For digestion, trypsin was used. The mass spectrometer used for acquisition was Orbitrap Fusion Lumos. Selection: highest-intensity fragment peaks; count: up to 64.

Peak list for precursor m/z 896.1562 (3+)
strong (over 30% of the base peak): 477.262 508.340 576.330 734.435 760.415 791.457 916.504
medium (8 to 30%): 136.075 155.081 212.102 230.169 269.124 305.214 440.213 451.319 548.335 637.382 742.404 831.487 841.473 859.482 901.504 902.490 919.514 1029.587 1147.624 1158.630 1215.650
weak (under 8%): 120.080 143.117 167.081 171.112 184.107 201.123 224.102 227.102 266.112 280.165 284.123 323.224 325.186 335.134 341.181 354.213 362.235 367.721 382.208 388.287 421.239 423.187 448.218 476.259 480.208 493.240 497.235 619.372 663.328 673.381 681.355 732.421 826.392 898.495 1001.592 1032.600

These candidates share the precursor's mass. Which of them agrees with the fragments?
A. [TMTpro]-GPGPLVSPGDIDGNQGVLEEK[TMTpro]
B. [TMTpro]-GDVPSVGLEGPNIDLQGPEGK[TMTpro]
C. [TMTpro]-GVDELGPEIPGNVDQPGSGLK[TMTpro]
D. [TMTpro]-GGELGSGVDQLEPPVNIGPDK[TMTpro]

B
Matches (b and y ions) = 2 for A, 19 for B, 3 for C and 2 for D.

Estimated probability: 0.99
Ions assigned:
143.117 int GL-CO
155.081 int GP
171.112 int GL
184.107 int PN-CO
212.102 int PN
227.102 int PE
266.112 int EGP-H2O
269.124 int GPN
284.123 int EGP
305.214 cleaved tag
325.186 int PNI
341.181 int PSVG
362.235 b1
367.721 y4 2+
382.208 int GPNI
440.213 int PNID
451.319 y1
477.262 b2
508.340 y2
548.335 a3
576.330 b3
619.372 y3-H2O
637.382 y3
673.381 b4
681.355 int PNIDLQ
732.421 a5
734.435 y4
742.404 b5-H2O
760.415 b5
791.457 y5
831.487 a6
841.473 b6-H2O
859.482 b6
898.495 b7-H2O
901.504 y6-H2O
902.490 y6-NH3
916.504 b7
919.514 y6
1001.592 a8
1029.587 b8
1032.600 y7
1147.624 y8
1158.630 b9
1215.650 b10